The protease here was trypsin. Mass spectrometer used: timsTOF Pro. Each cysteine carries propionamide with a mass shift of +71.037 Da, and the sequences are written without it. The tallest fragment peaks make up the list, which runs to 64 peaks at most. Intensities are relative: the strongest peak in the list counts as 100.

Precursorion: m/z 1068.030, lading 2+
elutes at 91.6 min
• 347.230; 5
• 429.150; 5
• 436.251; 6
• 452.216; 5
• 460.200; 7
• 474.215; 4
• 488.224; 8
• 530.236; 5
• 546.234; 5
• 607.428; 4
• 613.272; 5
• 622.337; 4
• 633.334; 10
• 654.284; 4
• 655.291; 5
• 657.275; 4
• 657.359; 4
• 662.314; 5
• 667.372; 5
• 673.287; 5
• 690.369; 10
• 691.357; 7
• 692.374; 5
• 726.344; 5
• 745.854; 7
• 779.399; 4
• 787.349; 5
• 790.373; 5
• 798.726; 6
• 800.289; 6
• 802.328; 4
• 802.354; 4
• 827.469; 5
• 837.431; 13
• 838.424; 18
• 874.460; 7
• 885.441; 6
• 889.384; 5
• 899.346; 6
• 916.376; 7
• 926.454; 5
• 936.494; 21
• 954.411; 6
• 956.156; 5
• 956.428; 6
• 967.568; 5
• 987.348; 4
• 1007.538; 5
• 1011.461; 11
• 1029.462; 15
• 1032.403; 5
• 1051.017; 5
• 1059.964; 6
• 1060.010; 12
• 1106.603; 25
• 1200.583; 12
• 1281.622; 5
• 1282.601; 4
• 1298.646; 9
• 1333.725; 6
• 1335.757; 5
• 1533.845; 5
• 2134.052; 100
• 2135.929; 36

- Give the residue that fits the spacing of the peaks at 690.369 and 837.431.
  Delta = 147.062; match: phenylalanine (F) (residue mass 147.068).

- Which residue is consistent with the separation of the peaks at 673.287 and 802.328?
  The interval measures 129.041 and matches glutamate (E), residue mass 129.043.

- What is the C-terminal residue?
  R, that is, arginine.

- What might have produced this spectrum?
  ENLMNAENLGIVFGPTLM[Oxidation]R
Estimated confidence: 99%

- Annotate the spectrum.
  b4 at 488.224; y5 at 633.334; b6-18 at 655.291; y12^2 at 667.372; b6 at 673.287; y6 at 690.369; b7 at 802.328; y7 at 837.431; b8-17 at 899.346; b8 at 916.376; y8 at 936.494; b9-18 at 1011.461; b9 at 1029.462; y10 at 1106.603; b12-17 at 1281.622; b12 at 1298.646; y12 at 1333.725